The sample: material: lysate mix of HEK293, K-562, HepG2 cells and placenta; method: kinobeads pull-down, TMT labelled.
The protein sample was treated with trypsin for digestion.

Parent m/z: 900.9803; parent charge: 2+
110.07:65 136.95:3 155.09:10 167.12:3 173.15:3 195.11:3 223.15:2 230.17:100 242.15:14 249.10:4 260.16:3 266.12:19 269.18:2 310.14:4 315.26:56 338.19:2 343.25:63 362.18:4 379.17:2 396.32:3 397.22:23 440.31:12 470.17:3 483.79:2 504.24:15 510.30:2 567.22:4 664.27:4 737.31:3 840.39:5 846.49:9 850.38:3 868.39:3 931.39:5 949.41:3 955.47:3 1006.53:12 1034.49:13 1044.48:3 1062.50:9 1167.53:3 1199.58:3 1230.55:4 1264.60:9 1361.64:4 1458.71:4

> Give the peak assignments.
260.16 y(2); 397.22 y(3); 510.30 y(4); 955.47 y(8); 1264.60 y(11); 1361.64 y(12); 1458.71 y(13); 343.25 b(1); 440.31 b(2); 846.49 b(6); 1006.53 b(7); 242.15 y(2)-H2O; 315.26 a(1); 167.12 int PP-CO; 195.11 int PP; 266.12 int HQ; 470.17 int PPDC[+57.0215]; 504.24 int PPPPD; 567.22 int PPPDC[+57.0215]; 664.27 int PPPPDC[+57.0215]; 110.07 Imm-H; 230.17 tag ion

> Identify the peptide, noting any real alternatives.
[+229.1629]-LPPPPDC[+57.0215]PTSLHQL [99%]

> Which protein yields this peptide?
Ephrin type-B receptor 4 (EPHB4, P54760), residues 839 to 852.

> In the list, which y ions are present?
y2, y3, y4, y8, y11, y12 and y13.